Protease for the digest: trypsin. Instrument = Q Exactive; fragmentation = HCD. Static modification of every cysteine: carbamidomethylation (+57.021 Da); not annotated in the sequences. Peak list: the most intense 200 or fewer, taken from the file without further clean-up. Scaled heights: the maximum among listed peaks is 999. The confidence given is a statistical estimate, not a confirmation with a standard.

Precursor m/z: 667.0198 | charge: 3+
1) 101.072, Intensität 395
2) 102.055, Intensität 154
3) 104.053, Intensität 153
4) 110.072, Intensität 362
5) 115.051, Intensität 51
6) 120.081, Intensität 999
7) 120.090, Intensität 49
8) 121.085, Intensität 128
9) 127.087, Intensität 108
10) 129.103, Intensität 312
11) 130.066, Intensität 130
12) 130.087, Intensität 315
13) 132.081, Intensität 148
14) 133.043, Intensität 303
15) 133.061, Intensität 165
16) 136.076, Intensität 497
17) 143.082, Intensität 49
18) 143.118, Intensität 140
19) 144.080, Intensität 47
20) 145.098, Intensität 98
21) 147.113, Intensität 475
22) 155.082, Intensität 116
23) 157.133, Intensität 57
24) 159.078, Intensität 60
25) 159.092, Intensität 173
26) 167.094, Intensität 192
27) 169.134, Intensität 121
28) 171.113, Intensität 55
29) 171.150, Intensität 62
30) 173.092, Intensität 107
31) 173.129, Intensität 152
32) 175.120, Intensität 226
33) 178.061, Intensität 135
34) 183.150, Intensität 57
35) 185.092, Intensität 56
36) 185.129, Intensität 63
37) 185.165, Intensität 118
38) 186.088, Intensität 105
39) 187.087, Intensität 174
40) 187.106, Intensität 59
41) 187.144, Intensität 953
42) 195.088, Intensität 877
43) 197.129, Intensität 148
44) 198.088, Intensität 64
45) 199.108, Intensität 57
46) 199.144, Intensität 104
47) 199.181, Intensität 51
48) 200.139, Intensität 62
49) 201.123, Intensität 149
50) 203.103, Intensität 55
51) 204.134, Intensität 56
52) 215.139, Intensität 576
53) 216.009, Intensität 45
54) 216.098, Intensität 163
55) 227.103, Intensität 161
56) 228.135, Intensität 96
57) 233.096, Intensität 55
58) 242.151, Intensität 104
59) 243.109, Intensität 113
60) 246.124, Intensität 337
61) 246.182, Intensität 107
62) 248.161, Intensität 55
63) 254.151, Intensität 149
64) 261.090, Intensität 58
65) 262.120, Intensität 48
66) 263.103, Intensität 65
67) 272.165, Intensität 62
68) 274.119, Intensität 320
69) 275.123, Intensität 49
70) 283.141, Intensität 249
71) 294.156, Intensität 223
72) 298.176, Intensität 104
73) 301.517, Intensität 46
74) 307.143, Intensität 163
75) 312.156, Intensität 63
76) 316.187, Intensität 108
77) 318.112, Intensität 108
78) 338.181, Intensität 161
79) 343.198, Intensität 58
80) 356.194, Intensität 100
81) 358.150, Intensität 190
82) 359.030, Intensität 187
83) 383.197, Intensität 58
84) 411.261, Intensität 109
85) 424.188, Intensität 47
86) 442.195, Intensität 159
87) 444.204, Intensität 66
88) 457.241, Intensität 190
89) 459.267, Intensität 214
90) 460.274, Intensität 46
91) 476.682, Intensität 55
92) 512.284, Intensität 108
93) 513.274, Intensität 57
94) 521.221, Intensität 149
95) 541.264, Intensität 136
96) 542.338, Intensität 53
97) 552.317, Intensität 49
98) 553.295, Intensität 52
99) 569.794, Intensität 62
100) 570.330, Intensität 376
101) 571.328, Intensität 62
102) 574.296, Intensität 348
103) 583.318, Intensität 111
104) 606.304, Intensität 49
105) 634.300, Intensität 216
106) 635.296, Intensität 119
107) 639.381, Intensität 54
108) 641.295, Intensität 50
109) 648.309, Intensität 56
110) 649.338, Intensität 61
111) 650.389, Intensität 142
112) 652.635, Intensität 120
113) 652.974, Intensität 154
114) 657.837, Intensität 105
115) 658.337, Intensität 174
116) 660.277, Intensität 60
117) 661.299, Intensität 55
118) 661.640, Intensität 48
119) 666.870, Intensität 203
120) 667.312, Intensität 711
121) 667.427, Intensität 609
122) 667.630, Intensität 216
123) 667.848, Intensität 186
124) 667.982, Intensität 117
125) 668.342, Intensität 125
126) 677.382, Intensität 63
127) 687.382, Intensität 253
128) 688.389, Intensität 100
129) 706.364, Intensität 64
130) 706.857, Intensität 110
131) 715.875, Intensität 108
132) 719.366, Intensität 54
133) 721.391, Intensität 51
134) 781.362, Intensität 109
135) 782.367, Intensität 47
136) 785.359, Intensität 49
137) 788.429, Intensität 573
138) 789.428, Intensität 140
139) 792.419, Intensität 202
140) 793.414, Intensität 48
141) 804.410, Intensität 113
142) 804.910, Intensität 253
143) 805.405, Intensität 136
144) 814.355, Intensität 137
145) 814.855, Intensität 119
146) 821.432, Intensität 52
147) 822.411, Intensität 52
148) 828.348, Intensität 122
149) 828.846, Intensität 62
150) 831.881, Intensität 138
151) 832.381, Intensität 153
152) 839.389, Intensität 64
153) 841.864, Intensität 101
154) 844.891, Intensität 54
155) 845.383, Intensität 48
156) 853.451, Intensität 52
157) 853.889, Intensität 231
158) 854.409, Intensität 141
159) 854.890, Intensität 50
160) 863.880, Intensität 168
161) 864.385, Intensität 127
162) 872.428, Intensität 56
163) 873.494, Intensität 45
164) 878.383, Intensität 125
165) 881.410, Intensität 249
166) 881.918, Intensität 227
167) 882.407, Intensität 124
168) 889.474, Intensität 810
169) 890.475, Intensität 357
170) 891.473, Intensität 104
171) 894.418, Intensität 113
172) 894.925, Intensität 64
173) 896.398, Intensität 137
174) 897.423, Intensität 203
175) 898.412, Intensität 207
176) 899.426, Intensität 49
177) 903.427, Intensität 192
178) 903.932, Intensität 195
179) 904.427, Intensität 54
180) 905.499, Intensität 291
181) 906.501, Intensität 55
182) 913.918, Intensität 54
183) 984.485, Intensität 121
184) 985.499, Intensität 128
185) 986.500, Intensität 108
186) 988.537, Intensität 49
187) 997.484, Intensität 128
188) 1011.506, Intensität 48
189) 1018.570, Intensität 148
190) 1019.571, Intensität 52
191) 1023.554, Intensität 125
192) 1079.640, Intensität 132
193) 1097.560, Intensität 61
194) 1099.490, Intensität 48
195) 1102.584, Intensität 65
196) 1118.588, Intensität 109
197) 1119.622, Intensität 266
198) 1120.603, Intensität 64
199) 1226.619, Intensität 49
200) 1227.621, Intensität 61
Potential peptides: {"TLQNIPETNVTTLDNGLR": 0.99}
Modifications: none | Explained intensity: 25% | Bond coverage: 12 of 17 | Measured neutral mass: 1998.038 Da | Peptide ends: one end was not made by the enzyme | Order taken from the database: T1-L2, P6-T8, N15-L17
Peak identities:
m/z 101.07: imm. Q
m/z 102.06: imm. E
m/z 175.12: y1
m/z 187.14: a2
m/z 197.13: b2-H2O
m/z 215.14: b2
m/z 298.18: TTL-H2O internal
m/z 316.19: TTL internal
m/z 343.20: b3
m/z 356.19: LQN internal
m/z 442.20: PETN internal
m/z 457.24: b4
m/z 459.27: y4
m/z 460.27: y4 isotope
m/z 541.26: PETNV internal
m/z 552.32: b5-H2O
m/z 553.30: b5-NH3
m/z 570.33: b5
m/z 571.33: b5 isotope
m/z 574.30: y5
m/z 657.84: y12-H2O++
m/z 658.34: y12-NH3++
m/z 687.38: y6
m/z 688.39: y6 isotope
m/z 706.36: y13-H2O++
m/z 706.86: y13-NH3++
m/z 788.43: y7
m/z 789.43: y7 isotope
m/z 889.47: y8
m/z 890.48: y8 isotope
m/z 891.47: y8 2nd isotope
m/z 988.54: y9
m/z 1011.51: b9
m/z 1102.58: y10